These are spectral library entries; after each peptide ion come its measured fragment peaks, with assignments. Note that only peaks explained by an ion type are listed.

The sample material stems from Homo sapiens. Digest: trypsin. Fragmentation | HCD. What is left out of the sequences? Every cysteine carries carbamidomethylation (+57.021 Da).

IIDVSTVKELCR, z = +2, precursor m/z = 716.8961
159.112 | 5 [int VS-28]
173.128 | 95 [int TV-28]
175.119 | 50 [y1]
183.112 | 4 [int TV-18]
187.107 | 18 [int VS]
199.180 | 84 [a2]
201.123 | 44 [int TV]
215.102 | 15 [int DV]
227.175 | 35 [b2]
229.117 | 6 [int ID]
240.133 | 14 [int KE-18]
258.144 | 5 [int KE]
328.185 | 5 [int IDV]
342.201 | 90 [b3]
413.274 | 6 [a4]
441.272 | 6 [b4]
448.230 | 16 [y3]
496.765 | 32 [y8(2+)]
546.297 | 32 [y9(2+)]
577.273 | 27 [y4]
603.809 | 54 [y10(2+)]
660.347 | 27 [y11(2+)]
705.371 | 52 [y5]
804.438 | 26 [y6]
905.487 | 29 [y7]
992.516 | 100 [y8]
1091.589 | 22 [y9]
1206.615 | 86 [y10]
1319.681 | 4 [y11]
How sure: very strong, 99%